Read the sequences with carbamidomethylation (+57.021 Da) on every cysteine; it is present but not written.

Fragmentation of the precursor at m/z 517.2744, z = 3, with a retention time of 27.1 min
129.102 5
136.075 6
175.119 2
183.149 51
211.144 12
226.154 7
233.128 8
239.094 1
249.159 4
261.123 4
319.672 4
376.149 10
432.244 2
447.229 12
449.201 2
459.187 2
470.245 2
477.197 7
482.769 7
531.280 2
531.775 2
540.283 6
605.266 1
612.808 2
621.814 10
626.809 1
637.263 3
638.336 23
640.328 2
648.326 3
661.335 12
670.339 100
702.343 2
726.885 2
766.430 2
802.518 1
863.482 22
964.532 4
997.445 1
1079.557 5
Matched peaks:
m/z 175.119: y1
m/z 470.245: y4
m/z 638.336: y6
m/z 319.672: y6²⁺
m/z 766.430: y7
m/z 863.482: y8
m/z 432.244: y8²⁺
m/z 964.532: y9
m/z 482.769: y9²⁺
m/z 1079.557: y10
m/z 540.283: y10²⁺
m/z 621.814: y11²⁺
m/z 670.339: y12²⁺
m/z 447.229: y12³⁺
m/z 726.885: y13²⁺
m/z 211.144: b2
m/z 531.280: y10-H2O²⁺
m/z 612.808: y11-H2O²⁺
m/z 661.335: y12-H2O²⁺
m/z 183.149: a2
m/z 226.154: internal PK
m/z 233.128: internal PY-CO
m/z 261.123: internal PY
m/z 376.149: internal PYD
m/z 477.197: internal PYDT
m/z 702.343: internal PYDTPK
m/z 136.075: imm. Y
ID: PIPYDTPKPAGHTR (99%)
Modified residues: none
Calculated monoisotopic mass: 1548.8049 Da
Mass error: -2.3 ppm
Organism: Homo sapiens
Order not fixed by the main ion series: P9-A10, G11-T13

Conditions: Biological source: Homo sapiens. Fragmentation by HCD.